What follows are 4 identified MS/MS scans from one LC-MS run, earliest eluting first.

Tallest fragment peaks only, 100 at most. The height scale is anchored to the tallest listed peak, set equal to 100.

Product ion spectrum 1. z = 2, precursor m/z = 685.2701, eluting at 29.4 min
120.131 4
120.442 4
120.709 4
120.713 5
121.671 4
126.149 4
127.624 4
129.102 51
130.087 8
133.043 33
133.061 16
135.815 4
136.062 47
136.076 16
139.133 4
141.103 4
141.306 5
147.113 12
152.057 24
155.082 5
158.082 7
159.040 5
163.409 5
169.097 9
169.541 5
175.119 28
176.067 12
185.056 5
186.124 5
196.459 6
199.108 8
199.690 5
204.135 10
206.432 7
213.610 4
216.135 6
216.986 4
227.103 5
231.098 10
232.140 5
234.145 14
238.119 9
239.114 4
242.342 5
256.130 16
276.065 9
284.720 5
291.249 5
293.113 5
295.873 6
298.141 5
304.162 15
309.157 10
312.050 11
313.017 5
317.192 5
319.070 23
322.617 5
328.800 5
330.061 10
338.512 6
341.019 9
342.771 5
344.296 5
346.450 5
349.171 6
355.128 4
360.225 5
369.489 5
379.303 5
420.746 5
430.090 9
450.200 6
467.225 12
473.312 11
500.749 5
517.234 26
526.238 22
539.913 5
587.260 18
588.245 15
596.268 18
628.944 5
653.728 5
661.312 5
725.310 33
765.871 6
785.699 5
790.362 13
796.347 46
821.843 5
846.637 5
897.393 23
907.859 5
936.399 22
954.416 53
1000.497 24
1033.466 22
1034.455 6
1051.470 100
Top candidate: [+43.0058]-DC[+57.0215]PGTAEEYER - firm, 99%
Labelled peaks:
* 133.043 = immonium C(cam)
* 136.076 = immonium Y
* 155.082 = internal PG
* 159.040 = b1
* 175.119 = y1
* 238.119 = internal PGT-18
* 256.130 = internal PGT
* 293.113 = internal EY
* 304.162 = y2
* 319.070 = b2
* 450.200 = y3-17
* 467.225 = y3
* 517.234 = y9-18^2+
* 526.238 = y9^2+
* 596.268 = y4
* 725.310 = y5
* 796.347 = y6
* 897.393 = y7
* 936.399 = y8-18
* 954.416 = y8
* 1033.466 = y9-18
* 1051.470 = y9

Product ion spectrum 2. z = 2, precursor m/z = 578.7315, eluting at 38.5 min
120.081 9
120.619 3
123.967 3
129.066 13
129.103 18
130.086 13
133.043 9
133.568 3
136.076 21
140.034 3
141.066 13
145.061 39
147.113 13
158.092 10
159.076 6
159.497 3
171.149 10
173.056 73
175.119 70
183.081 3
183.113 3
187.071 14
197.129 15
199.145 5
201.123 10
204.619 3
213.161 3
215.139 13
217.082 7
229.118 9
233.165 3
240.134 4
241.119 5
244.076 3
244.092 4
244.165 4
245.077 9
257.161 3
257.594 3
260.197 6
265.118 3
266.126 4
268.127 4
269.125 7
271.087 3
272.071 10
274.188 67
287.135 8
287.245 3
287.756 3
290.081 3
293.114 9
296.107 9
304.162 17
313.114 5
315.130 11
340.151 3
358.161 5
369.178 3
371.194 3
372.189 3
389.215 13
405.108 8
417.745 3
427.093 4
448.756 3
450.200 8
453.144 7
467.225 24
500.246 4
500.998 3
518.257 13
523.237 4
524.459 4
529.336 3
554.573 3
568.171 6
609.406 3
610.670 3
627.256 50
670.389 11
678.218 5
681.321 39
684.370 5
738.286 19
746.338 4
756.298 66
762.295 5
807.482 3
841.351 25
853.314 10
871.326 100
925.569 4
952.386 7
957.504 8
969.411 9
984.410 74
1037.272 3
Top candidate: [+43.0058]-ELDEC[+57.0215]YER - firm, 99%
Labelled peaks:
* 133.043 = immonium C(cam)
* 136.076 = immonium Y
* 145.061 = a1
* 158.092 = y1-17
* 173.056 = b1
* 175.119 = y1
* 201.123 = internal LD-28
* 217.082 = internal DE-28
* 229.118 = internal LD
* 245.077 = internal DE
* 265.118 = internal YE-28
* 268.127 = b2-18
* 272.071 = internal EC[+57.0215]-18
* 287.135 = y2-17
* 290.081 = internal EC[+57.0215]
* 293.114 = internal YE
* 304.162 = y2
* 340.151 = internal LDE-18
* 358.161 = internal LDE
* 405.108 = internal DEC[+57.0215]
* 450.200 = y3-17
* 453.144 = internal EC[+57.0215]Y
* 467.225 = y3
* 568.171 = internal DEC[+57.0215]Y
* 627.256 = y4
* 738.286 = y5-18
* 756.298 = y5
* 871.326 = y6
* 984.410 = y7

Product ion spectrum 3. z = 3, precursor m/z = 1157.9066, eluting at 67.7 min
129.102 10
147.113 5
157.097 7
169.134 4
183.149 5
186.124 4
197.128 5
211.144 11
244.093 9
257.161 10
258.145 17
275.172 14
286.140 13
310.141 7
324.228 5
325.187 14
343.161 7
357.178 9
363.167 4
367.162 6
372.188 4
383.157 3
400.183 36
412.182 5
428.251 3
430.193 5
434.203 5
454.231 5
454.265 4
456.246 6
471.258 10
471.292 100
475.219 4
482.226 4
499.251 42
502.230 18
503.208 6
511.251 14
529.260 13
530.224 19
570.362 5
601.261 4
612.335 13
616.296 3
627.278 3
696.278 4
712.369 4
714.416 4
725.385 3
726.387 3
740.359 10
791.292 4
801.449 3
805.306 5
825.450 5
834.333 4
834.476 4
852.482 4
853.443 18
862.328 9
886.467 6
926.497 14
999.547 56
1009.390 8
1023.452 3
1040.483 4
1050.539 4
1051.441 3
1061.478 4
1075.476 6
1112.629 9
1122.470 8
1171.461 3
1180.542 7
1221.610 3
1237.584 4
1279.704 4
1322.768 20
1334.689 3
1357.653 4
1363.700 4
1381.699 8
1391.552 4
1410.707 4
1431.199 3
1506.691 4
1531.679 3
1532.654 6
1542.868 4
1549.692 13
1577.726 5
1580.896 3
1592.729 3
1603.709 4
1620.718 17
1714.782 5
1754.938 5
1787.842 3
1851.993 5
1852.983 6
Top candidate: [+43.0058]-LENVLFGPHDC[+57.0215]SHAPPDGYPIIPTSGSVPVQK - firm, 99%
Labelled peaks:
* 129.102 = a1
* 147.113 = y1
* 157.097 = b1
* 169.134 = internal VP-28
* 183.149 = internal PI-28
* 197.128 = internal VP
* 211.144 = internal PI
* 244.093 = internal EN
* 257.161 = y2-18
* 258.145 = a2
* 275.172 = y2
* 286.140 = b2
* 310.141 = internal PPD
* 324.228 = internal PII
* 325.187 = internal PVQ
* 343.161 = internal ENV
* 367.162 = internal PPDG
* 372.188 = a3
* 383.157 = b3-17
* 400.183 = b3
* 430.193 = internal PTSGS
* 454.265 = y4-17
* 456.246 = internal ENVL
* 471.258 = a4
* 471.292 = y4
* 482.226 = b4-17
* 499.251 = b4
* 529.260 = internal PTSGSV
* 530.224 = internal PPDGY
* 570.362 = y5
* 612.335 = b5
* 627.278 = internal PPDGYP
* 714.416 = y7
* 801.449 = y8
* 926.497 = y18^2+
* 999.547 = y10
* 1050.539 = b9
* 1075.476 = b19^2+
* 1112.629 = y11
* 1180.542 = b21^2+
* 1322.768 = y13
* 1531.679 = b13-18
* 1532.654 = b13-17
* 1549.692 = b13
* 1592.729 = a14
* 1603.709 = b14-17
* 1620.718 = b14
* 1754.938 = y17
* 1851.993 = y18
* 1852.983 = y18 isotope

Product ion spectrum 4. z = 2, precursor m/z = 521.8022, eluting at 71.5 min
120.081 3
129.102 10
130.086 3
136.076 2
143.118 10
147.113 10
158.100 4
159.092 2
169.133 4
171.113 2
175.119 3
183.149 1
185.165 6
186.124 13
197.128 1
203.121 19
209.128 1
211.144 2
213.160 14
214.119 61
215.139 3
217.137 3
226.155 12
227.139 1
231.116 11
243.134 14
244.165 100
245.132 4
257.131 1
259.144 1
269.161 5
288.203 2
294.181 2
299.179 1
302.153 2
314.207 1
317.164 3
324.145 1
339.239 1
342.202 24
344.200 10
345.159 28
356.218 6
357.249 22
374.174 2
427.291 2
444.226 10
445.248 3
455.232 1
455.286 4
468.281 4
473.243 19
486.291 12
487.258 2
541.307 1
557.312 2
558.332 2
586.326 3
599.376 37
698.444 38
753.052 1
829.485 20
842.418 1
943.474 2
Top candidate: [+43.0058]-GLMVLELPK - firm, 99%
Labelled peaks:
* 129.102 = y1-18
* 130.086 = y1-17
* 147.113 = y1
* 183.149 = internal LP-28
* 185.165 = internal VL-28
* 186.124 = a2
* 203.121 = internal MV-28
* 211.144 = internal LP
* 213.160 = internal VL
* 214.119 = b2
* 215.139 = internal LE-28
* 217.137 = internal LM-28
* 226.155 = y2-18
* 227.139 = y2-17
* 231.116 = internal MV
* 243.134 = internal LE
* 244.165 = y2
* 245.132 = internal LM
* 317.164 = a3
* 339.239 = y3-18
* 342.202 = internal VLE
* 344.200 = internal LMV
* 345.159 = b3
* 356.218 = internal LEL
* 357.249 = y3
* 444.226 = b4
* 455.286 = internal VLEL
* 468.281 = y4-18
* 473.243 = internal MVLE
* 486.291 = y4
* 557.312 = b5
* 599.376 = y5
* 698.444 = y6
* 829.485 = y7

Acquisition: The material is from Homo sapiens. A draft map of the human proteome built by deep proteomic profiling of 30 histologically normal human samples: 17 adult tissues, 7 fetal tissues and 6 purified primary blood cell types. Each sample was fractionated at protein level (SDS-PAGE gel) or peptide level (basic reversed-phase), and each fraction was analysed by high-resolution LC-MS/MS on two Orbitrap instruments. The sample: clinical group: histologically normal; time: adult; material: CD4+ T cells; extract: basic reversed-phase peptide fractionation; method: basic reversed-phase fractionation, LTQ Orbitrap Elite; fraction: 13. Proteins were cut into peptides with trypsin. Fragmentation method: HCD.